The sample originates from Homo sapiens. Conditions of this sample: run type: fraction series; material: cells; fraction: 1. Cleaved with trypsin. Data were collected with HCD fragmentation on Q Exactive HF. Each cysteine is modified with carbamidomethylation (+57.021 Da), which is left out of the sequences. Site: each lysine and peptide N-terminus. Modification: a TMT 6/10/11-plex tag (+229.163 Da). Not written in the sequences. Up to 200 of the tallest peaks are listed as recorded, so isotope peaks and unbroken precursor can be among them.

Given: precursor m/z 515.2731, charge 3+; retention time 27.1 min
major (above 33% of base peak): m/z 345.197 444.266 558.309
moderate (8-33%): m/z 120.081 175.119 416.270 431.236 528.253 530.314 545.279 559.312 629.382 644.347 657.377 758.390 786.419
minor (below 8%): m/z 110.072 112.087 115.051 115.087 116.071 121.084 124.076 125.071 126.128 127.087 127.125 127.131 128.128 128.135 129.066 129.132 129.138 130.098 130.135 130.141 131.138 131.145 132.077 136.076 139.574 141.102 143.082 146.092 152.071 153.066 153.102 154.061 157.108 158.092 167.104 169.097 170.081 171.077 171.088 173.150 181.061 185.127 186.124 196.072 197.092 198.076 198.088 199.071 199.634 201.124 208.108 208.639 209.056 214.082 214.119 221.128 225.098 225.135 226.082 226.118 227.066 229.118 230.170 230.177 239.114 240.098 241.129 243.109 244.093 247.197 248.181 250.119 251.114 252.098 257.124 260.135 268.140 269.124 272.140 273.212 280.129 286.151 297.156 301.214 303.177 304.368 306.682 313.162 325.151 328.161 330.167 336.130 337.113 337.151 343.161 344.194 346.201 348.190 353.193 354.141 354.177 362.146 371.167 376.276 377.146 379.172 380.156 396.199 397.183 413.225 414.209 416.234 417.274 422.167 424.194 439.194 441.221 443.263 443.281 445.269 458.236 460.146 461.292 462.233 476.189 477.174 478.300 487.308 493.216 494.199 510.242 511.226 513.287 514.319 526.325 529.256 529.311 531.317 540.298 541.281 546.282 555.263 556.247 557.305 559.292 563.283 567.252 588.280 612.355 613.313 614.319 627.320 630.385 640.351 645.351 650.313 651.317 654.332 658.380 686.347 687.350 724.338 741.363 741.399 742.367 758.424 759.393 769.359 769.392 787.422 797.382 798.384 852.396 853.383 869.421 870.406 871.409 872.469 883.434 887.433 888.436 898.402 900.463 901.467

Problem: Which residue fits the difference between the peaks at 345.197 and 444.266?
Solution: The distance between the peaks is 99.069, which fits the residue mass of valine (V), 99.068.

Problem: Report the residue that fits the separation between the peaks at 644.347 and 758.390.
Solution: gap=114.043; residue=asparagine (N); residue mass=114.043

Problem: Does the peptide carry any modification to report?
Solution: Nope.

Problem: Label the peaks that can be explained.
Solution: 175.119 y1; 303.177 y2; 431.236 y3; 545.279 y4; 644.347 y5; 758.390 y6; 887.433 y7; 345.197 b1; 444.266 b2; 558.309 b3; 657.377 b4; 786.419 b5; 900.463 b6; 157.108 y1-H2O; 158.092 y1-NH3; 286.151 y2-NH3; 413.225 y3-H2O; 414.209 y3-NH3; 528.253 y4-NH3; 627.320 y5-NH3; 741.363 y6-NH3; 869.421 y7-H2O; 870.406 y7-NH3; 540.298 b3-H2O; 541.281 b3-NH3; 640.351 b4-NH3; 769.392 b5-NH3; 883.434 b6-NH3; 416.270 a2; 530.314 a3; 629.382 a4; 758.424 a5; 872.469 a6; 186.124 int(VN-CO); 201.124 int(VE-CO); 214.119 int(VN); 226.082 int(EN-H2O); 229.118 int(VE); 243.109 int(NQ); 244.093 int(EN); 257.124 int(QQ); 325.151 int(NVE-H2O); 328.161 int(NVN); 343.161 int(NVE); 371.167 int(NQQ); 112.087 imm R-NH3; 230.170 cleaved tag; 126.128 reporter ion; 127.125 reporter ion; 127.131 reporter ion; 128.128 reporter ion; 128.135 reporter ion; 129.132 reporter ion; 129.138 reporter ion; 130.135 reporter ion; 130.141 reporter ion; 131.138 reporter ion; 131.145 reporter ion; 346.201 b1 M+1; 417.274 a2 M+1; 445.269 b2 M+1; 529.256 y4-NH3 M+1; 531.317 a3 M+1; 546.282 y4 M+1; 559.312 b3 M+1; 630.385 a4 M+1; 645.351 y5 M+1; 658.380 b4 M+1; 742.367 y6-NH3 M+1; 759.393 y6 M+1; 787.422 b5 M+1; 871.409 y7-NH3 M+1; 888.436 y7 M+1; 901.467 b6 M+1

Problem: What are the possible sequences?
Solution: DVNVENVNQQR
Confidence: confident, 99%
Lower-ranked matches: none found

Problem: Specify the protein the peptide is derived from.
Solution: Microsomal triglyceride transfer protein large subunit (MTTP, P55157), residues 86 to 96.

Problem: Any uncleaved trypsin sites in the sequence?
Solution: No missed sites.

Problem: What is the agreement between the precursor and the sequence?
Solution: We calculate m/z 515.2724, so the error is +1.4 ppm.